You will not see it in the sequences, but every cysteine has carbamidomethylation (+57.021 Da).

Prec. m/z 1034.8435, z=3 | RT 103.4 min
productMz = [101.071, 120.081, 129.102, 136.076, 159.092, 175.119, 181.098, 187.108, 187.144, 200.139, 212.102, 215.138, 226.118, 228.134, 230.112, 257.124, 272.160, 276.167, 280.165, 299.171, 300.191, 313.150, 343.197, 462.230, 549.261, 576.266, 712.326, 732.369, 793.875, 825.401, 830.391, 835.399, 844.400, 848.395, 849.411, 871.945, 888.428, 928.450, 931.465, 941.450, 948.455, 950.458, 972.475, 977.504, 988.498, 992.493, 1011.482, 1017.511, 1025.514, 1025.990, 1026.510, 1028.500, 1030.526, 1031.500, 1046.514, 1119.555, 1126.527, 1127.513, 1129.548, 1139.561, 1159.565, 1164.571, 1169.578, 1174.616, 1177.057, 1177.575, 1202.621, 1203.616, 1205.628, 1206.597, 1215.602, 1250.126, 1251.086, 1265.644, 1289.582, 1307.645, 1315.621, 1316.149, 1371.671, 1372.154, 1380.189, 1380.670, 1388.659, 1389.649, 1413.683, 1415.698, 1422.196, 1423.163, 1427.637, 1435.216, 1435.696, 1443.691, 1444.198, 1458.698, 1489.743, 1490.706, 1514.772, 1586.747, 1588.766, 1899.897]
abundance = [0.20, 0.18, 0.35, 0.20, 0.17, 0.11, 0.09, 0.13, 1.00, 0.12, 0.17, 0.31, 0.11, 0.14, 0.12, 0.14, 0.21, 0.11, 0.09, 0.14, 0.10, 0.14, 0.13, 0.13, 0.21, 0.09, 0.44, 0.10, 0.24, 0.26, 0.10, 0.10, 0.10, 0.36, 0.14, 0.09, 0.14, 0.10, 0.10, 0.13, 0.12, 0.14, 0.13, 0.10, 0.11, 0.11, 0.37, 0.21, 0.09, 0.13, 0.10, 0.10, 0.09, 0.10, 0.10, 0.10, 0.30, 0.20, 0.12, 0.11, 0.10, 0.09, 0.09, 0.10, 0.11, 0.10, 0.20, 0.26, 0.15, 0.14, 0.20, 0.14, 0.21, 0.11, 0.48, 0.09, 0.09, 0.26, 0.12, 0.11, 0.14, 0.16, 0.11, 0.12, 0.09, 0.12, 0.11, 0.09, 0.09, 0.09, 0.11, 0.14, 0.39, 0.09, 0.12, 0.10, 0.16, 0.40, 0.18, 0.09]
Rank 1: TIGAQMFDKPLPN[Deamidated]TPTVYDWLYSGETR with an M+1 precursor (prob. 0.90)
Modified residues: deamidation on N13; Elemental formula: C141H209N33O44S; Explained intensity: 52%; Bond coverage: 20 of 26; Neutral mass: 3101.509 Da (M+1 peak); Residues whose order the peaks leave open: T1-I2, M6-F7, P10-L11, P12-N13, P15-T16, G24-E25
Fragment annotation: 187.144 a2+; 1289.582 y10+; 712.326 y6+; 1586.747 y13+; 1444.198 y25++; 1011.482 y8+; 215.138 b2+; 1126.527 y9+; 825.401 y7+; 1316.149 y22++; 1203.616 b11+ isotope; 793.875 y13++; 549.261 y5+; 272.160 b3+; 1202.621 b11+; 101.071 immonium Q; 136.076 immonium Y; 120.081 immonium F; 159.092 immonium W; 950.458 y16++; 257.124 internal-GAQ; 941.450 y16-H2O++; 343.197 b4+; 462.230 y4+; 1415.698 y24++; 1177.057 y20++; 1388.659 y11+; 1435.696 y25-NH3++; 992.493 b9+; 175.119 y1+; 276.167 y2+; 988.498 b18++; 835.399 y14-H2O++; 844.400 y14++; 1119.555 y19++; 1028.500 parent-H2O+++; 1046.514 y18-H2O++; 576.266 internal-PTVYD; 1899.897 y16+; 1413.683 b25++

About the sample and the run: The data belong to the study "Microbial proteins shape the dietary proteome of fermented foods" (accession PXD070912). Sample conditions: material: tempeh; extract: SDS lysate, S-Trap tryptic peptides. Digestion protease: trypsin. How were the spectra acquired? On Orbitrap Exploris 480, using HCD.